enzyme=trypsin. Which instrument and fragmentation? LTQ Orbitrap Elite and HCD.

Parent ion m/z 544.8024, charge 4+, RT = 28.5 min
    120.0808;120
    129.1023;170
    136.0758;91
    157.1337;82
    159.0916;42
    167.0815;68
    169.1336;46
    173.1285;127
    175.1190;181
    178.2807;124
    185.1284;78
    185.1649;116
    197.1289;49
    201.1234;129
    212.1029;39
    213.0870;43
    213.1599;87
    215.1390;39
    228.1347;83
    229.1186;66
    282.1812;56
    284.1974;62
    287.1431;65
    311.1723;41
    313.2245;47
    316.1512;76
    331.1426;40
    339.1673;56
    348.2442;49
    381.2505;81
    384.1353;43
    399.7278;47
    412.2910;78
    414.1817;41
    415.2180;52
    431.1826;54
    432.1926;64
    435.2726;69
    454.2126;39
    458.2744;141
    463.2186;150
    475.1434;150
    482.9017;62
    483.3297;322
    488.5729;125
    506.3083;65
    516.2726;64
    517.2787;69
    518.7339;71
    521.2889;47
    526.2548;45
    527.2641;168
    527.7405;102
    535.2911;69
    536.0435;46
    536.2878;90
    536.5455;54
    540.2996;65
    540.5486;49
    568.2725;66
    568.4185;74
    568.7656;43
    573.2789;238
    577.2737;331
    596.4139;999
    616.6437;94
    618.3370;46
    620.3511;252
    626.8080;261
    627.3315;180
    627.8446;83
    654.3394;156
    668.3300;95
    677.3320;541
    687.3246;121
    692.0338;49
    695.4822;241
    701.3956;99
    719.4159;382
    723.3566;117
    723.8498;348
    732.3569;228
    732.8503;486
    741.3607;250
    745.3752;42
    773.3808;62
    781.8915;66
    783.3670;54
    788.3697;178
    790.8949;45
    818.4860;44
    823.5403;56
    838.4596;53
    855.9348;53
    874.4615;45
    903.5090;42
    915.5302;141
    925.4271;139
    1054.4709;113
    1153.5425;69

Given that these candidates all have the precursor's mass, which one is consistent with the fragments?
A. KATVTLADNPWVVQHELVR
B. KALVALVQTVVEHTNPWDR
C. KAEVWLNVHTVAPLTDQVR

Result: B, KALVALVQTVVEHTNPWDR.

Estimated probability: 0.99
Fragment assignments: 157.13 internal AL-CO; 159.09 imm. W; 173.13 internal TV-CO; 175.12 y1+; 185.13 internal AL; 185.16 internal LV-CO; 201.12 internal TV; 212.10 internal NP; 213.16 internal LV; 228.13 internal VQ; 229.12 internal VE; 284.20 internal ALV; 287.14 y4++; 313.22 b3+; 348.24 b7++; 412.29 b4+; 454.21 y7-H2O++; 463.22 y7++; 483.33 b5+; 518.73 y8-H2O++; 527.74 y8++; 540.30 prec-H2O++++; 540.55 prec-NH3++++; 568.27 y9-H2O++; 568.42 a6+; 568.77 y9-NH3++; 573.28 y4+; 577.27 y9++; 596.41 b6+; 626.81 y10++; 668.33 y11-H2O++; 677.33 y11++; 687.32 y5+; 695.48 b7+; 732.36 y12-H2O++; 732.85 y12-NH3++; 741.36 y12++; 781.89 y13-H2O++; 788.37 y6+; 790.89 y13++; 823.54 b8+; 925.43 y7+; 1054.47 y8+; 1153.54 y9+